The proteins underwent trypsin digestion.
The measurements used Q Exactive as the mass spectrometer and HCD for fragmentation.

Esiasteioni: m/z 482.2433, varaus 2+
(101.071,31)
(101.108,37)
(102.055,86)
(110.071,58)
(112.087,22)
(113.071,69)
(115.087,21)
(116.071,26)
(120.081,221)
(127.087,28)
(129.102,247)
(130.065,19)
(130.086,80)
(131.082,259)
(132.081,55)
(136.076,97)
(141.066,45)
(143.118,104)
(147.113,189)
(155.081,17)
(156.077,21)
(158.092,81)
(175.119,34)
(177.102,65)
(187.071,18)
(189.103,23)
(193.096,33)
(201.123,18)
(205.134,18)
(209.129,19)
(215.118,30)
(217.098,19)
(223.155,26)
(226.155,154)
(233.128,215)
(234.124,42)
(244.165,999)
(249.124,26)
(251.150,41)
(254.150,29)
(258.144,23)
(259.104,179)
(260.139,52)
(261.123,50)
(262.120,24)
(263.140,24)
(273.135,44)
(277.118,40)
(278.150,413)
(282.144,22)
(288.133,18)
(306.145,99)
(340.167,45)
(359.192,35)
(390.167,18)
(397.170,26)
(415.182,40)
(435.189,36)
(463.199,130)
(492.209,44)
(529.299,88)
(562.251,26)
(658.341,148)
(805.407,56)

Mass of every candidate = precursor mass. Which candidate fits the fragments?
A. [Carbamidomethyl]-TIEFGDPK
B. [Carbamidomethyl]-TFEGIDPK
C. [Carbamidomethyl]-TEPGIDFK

Best fit: B
Matched b and y fragment ions: 5 for A, 9 for B and 2 for C.

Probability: 90%
Fragment assignments:
101.11  imm(K)
102.06  imm(E)
120.08  imm(F)
129.10  y1-H2O
130.09  y1-NH3
131.08  a1
147.11  y1
187.07  internal EG
226.16  y2-H2O
244.17  y2
249.12  internal FE-CO
277.12  internal FE
278.15  a2
288.13  b2-H2O
306.15  b2
359.19  y3
415.18  internal EGID
435.19  b3
492.21  b4
529.30  y5
658.34  y6
805.41  y7